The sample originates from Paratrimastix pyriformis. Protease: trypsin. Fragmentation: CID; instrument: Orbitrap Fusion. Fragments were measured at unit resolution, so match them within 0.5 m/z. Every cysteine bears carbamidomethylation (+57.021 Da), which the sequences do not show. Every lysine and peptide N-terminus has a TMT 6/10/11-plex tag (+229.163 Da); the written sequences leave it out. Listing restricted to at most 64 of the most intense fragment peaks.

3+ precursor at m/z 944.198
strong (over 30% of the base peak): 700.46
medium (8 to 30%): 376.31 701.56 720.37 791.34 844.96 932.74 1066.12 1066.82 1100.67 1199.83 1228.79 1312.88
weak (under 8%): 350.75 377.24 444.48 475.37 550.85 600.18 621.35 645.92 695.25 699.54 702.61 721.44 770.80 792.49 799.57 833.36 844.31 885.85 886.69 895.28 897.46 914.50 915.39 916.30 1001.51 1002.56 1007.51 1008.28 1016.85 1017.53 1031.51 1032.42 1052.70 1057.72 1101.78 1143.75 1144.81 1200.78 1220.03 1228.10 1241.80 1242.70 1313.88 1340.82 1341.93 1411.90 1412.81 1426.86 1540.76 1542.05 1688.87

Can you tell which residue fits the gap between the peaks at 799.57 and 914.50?
The residue mass of aspartate (D) is 115.03, which matches the gap of 114.93.

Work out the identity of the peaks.
376.31 y1 +K | 475.37 y2 +V | 700.46 y4 +PQ | 799.57 y5 +V | 914.50 y6 +D | 1143.75 y8 +TQ | 645.92 y9(2+) +F | 621.35 b3 +DFE | 720.37 b4 +V | 791.34 b5 +A | 1001.51 b7 +PL | 1100.67 b8 +V | 1199.83 b9 +V | 1312.88 b10 +L | 1426.86 b11 +N | 1540.76 b12 +N | 844.96 b13(2+) +F | 895.28 b14(2+) +T | 1066.12 b17(2+) +QDV | 1228.10 b20(2+) +PQV | 897.46 y6-17 | 1007.51 b16-18(2+) | 377.24 y1 iso1 | 701.56 y4 iso1 | 721.44 b4 iso1 | 792.49 b5 iso1 | 915.39 y6 iso1 | 1002.56 b7 iso1 | 1101.78 b8 iso1 | 1144.81 y8 iso1 | 1200.78 b9 iso1 | 1313.88 b10 iso1

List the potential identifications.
{"DFEVAPLVVLNNFTQDVPQVK": "almost certain, 99%"}

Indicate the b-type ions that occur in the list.
b3, b4, b5, b7, b8, b9, b10, b11, b12, b13, b14, b17 and b20.

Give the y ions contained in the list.
y1, y2, y4, y5, y6, y8 and y9.

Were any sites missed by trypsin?
No missed sites.